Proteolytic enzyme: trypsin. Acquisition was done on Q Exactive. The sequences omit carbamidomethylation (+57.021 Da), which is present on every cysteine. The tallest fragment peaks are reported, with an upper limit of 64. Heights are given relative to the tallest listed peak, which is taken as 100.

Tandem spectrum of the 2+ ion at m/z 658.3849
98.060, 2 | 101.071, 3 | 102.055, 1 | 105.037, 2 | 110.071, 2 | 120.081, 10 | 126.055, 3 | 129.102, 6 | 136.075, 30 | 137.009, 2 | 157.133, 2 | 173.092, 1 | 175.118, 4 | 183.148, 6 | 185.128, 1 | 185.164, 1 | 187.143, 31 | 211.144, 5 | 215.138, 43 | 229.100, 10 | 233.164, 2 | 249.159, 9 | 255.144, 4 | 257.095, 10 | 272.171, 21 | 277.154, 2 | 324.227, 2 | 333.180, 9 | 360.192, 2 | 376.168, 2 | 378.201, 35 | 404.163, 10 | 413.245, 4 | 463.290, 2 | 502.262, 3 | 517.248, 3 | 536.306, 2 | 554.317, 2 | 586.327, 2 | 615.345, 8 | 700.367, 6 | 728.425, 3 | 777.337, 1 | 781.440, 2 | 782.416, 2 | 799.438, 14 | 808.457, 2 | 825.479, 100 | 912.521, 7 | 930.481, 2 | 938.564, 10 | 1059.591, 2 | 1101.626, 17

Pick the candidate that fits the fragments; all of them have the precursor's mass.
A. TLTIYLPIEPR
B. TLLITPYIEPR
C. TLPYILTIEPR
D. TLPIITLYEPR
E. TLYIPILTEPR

E, TLYIPILTEPR. Number of matched b and y ions: 4 for A, 4 for B, 6 for C, 4 for D and 11 for E.

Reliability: 0.99
Ions assigned:
825.479	y7
215.138	b2
378.201	b3
187.143	a2
136.075	imm. Y
272.171	y2
1101.626	y9
938.564	y8
249.159	int(LY-CO)
615.345	y5
183.148	int(IP-CO)
211.144	int(IP)
413.245	y7²⁺
175.118	y1
255.144	y2-NH3
502.262	y4
728.425	y6
277.154	int(LY)
808.457	y7-NH3
324.227	int(IPI)
554.317	int(PILTE)
360.192	b3-H2O
102.055	imm. E